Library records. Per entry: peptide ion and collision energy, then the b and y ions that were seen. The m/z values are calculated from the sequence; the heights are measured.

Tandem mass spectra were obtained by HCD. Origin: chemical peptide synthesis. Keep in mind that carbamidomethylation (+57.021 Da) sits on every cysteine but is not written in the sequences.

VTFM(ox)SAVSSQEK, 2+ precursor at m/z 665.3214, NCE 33
| 147.113 | 9 | [y1]
| 201.123 | 16 | [b2]
| 276.155 | 6 | [y2]
| 348.192 | 5 | [b3]
| 404.214 | 5 | [y3]
| 491.246 | 17 | [y4]
| 491.729 | 5 | [y9²⁺]
| 495.227 | 4 | [b4]
| 565.263 | 6 | [y10²⁺]
| 578.278 | 53 | [y5]
| 615.787 | 1 | [y11²⁺]
| 653.296 | 3 | [b6]
| 677.346 | 34 | [y6]
| 748.384 | 30 | [y7]
| 835.416 | 100 | [y8]
| 982.451 | 37 | [y9]
| 1129.519 | 16 | [y10]
| 1230.567 | 5 | [y11]

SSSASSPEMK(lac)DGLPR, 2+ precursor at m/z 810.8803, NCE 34
| 175.071 | 6 | [b2]
| 175.119 | 22 | [y1]
| 262.103 | 6 | [b3]
| 272.172 | 18 | [y2]
| 442.277 | 36 | [y4]
| 557.304 | 11 | [y5]
| 557.782 | 12 | [y9²⁺]
| 723.848 | 3 | [y13²⁺]
| 757.420 | 12 | [y6]
| 888.461 | 18 | [y7]
| 1017.503 | 9 | [y8]
| 1114.556 | 100 | [y9]
| 1201.588 | 32 | [y10]
| 1288.620 | 29 | [y11]
| 1359.657 | 4 | [y12]

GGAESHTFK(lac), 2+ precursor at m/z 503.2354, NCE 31
| 110.071 | 9 | [Imm-H]
| 115.050 | 22 | [b2]
| 186.087 | 37 | [b3]
| 219.134 | 100 | [y1]
| 315.130 | 4 | [b4]
| 366.202 | 18 | [y2]
| 402.162 | 1 | [b5]
| 410.695 | 3 | [y6²⁺]
| 446.214 | 9 | [y7²⁺]
| 467.250 | 15 | [y3]
| 474.725 | 2 | [y8²⁺]
| 539.221 | 10 | [b6]
| 604.309 | 8 | [y4]
| 640.269 | 13 | [b7]
| 691.341 | 49 | [y5]
| 787.337 | 18 | [b8]
| 820.384 | 38 | [y6]
| 891.421 | 19 | [y7]
| 948.442 | 2 | [y8]

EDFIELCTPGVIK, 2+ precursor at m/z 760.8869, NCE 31
| 147.113 | 60 | [y1]
| 245.077 | 100 | [b2]
| 260.197 | 20 | [y2]
| 359.265 | 9 | [y3]
| 392.145 | 67 | [b3]
| 505.229 | 10 | [b4]
| 513.340 | 80 | [y5]
| 614.387 | 12 | [y6]
| 634.272 | 9 | [b5]
| 774.418 | 46 | [y7]
| 887.502 | 36 | [y8]
| 907.387 | 2 | [b7]
| 1016.544 | 82 | [y9]
| 1129.629 | 16 | [y10]
| 1261.577 | 7 | [b11]

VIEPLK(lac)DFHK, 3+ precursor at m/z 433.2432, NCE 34
| 147.113 | 42 | [y1]
| 213.160 | 39 | [b2]
| 284.172 | 60 | [y2]
| 373.695 | 14 | [y5²⁺]
| 430.237 | 13 | [y6²⁺]
| 431.240 | 48 | [y3]
| 478.764 | 69 | [y7²⁺]
| 546.267 | 67 | [y4]
| 576.308 | 5 | [b9²⁺]
| 746.383 | 100 | [y5]
| 859.467 | 65 | [y6]
| 956.520 | 57 | [y7]

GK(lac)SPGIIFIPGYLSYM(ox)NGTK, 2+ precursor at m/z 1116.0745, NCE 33
| 147.113 | 2 | [y1]
| 248.160 | 1 | [y2]
| 258.145 | 17 | [b2]
| 305.182 | 3 | [y3]
| 345.177 | 22 | [b3]
| 419.225 | 7 | [y4]
| 442.230 | 2 | [b4]
| 499.251 | 3 | [b5]
| 566.260 | 10 | [y5]
| 612.335 | 12 | [b6]
| 623.792 | 1 | [y11²⁺]
| 708.400 | 1 | [b13²⁺]
| 725.419 | 5 | [b7]
| 729.324 | 8 | [y6]
| 816.356 | 17 | [y7]
| 872.488 | 7 | [b8]
| 929.440 | 8 | [y8]
| 943.990 | 2 | [y17²⁺]
| 985.572 | 3 | [b9]
| 1092.503 | 3 | [y9]
| 1149.525 | 6 | [y10]
| 1246.577 | 100 | [y11]
| 1359.661 | 10 | [y12]
| 1506.730 | 13 | [y13]
| 1619.814 | 6 | [y14]

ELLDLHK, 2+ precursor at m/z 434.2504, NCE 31
| 147.113 | 48 | [y1]
| 243.134 | 28 | [b2]
| 256.645 | 2 | [y4²⁺]
| 284.172 | 44 | [y2]
| 313.187 | 40 | [y5²⁺]
| 356.218 | 1 | [b3]
| 369.729 | 9 | [y6²⁺]
| 397.256 | 51 | [y3]
| 471.245 | 3 | [b4]
| 512.283 | 94 | [y4]
| 584.329 | 2 | [b5]
| 625.367 | 100 | [y5]
| 721.388 | 6 | [b6]
| 738.451 | 8 | [y6]

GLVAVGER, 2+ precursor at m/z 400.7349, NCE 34
| 171.113 | 40 | [b2]
| 175.119 | 100 | [y1]
| 270.181 | 14 | [b3]
| 304.162 | 5 | [y2]
| 341.218 | 3 | [b4]
| 361.183 | 22 | [y3]
| 460.251 | 43 | [y4]
| 531.289 | 89 | [y5]
| 630.357 | 39 | [y6]